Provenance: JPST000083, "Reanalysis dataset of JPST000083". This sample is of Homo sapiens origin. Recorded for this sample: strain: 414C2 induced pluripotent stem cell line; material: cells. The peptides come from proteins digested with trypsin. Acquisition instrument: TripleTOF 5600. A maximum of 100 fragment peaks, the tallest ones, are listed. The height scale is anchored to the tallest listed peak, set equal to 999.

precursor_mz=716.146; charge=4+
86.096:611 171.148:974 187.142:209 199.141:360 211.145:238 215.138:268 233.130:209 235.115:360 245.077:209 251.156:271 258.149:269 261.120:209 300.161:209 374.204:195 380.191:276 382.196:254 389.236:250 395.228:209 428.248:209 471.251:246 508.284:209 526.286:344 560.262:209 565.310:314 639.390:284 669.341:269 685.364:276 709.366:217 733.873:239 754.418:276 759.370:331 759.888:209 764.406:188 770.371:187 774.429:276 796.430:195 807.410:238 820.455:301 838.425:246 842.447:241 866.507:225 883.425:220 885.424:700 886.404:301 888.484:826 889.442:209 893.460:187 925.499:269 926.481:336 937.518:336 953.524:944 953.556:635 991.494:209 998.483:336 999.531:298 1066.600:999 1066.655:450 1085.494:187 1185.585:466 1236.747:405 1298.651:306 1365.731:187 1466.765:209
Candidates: {"VVETLPHFISPYLEGILSQVIHLEK": "fairly confident, 90%"}
Modifications: none
Elemental formula: C135H213N31O37
Calculated mass: 2860.5739 Da
Protein match: HEAT repeat-containing protein 1 (HEATR1, Q9H583)
Protein's organism: Homo sapiens
Observed mass: 2860.555 Da
Ions assigned:
y3: 389.24
y5: 639.39
y7: 866.51
y8: 953.56
y11: 1236.75
y23 3+: 888.48
b2: 199.14
y2-H2O: 258.15
y4-H2O: 508.28
b12-H2O: 1365.73
a2: 171.15
int. PYL: 374.20
int. HLE: 380.19
int. LSQV: 428.25
imm. L/I: 86.10